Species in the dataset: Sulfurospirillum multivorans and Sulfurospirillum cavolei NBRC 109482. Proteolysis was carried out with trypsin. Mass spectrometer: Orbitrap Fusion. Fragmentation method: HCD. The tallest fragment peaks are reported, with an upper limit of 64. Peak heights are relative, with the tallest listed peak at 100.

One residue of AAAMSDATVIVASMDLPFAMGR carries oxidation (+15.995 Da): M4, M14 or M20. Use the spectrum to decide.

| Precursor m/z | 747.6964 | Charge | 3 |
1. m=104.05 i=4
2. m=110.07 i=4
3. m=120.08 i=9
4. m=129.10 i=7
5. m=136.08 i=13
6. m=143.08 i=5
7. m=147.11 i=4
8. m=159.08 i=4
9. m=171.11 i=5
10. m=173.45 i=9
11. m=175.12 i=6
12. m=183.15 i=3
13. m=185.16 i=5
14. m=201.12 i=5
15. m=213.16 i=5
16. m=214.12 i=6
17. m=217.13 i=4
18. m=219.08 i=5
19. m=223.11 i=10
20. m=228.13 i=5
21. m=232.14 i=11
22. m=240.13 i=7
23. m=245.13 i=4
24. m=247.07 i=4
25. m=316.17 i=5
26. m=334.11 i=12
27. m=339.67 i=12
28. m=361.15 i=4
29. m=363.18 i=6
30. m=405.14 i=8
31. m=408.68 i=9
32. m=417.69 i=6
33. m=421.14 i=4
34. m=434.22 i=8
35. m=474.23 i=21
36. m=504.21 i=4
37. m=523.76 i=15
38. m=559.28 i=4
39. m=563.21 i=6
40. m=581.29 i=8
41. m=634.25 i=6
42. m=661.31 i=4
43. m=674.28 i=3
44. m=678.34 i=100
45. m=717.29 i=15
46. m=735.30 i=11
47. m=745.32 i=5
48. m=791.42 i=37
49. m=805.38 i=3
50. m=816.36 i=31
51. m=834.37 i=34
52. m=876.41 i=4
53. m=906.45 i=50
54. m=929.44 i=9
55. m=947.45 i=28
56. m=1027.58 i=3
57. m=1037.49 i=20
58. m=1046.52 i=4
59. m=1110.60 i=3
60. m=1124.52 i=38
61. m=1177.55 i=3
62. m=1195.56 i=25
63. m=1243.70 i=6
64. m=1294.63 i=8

The fragment evidence, b9 at 834.37, b10 at 947.45 and y10 at 1124.52, agrees with M4 but not with M14. With the modification on M4 there is a fit to y6 at 678.34, y8 at 906.45 and y10 at 1124.52; with it on M20 there is not. The modification is on M4: AAAM(ox)SDATVIVASMDLPFAMGR.

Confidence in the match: firm
Interpreted peaks:
- y1, 175.12
- y2, 232.14
- y3, 363.18
- y4, 434.22
- y5, 581.29
- y6, 678.34
- y6 2+, 339.67
- y7, 791.42
- y8, 906.45
- y9, 1037.49
- y10, 1124.52
- y11, 1195.56
- y12, 1294.63
- b2, 143.08
- b3, 214.12
- b4, 361.15
- b6, 563.21
- b7, 634.25
- b8, 735.30
- b9, 834.37
- b10, 947.45
- b11, 1046.52
- y6-NH3, 661.31
- y11-H2O, 1177.55
- b8-H2O, 717.29
- b9-H2O, 816.36
- b10-H2O, 929.44
- int(AS), 159.08
- int(VA), 171.11
- int(VI-CO), 185.16
- int(TV), 201.12
- int(VI), 213.16
- int(PF-CO), 217.13
- int(AM(ox)), 219.08
- int(PF), 245.13
- int(MD), 247.07
- int(PFA), 316.17
- int(SMD), 334.11
- int(ASMD), 405.14
- int(AM(ox)SD), 421.14
- Imm-M, 104.05
- Imm-F, 120.08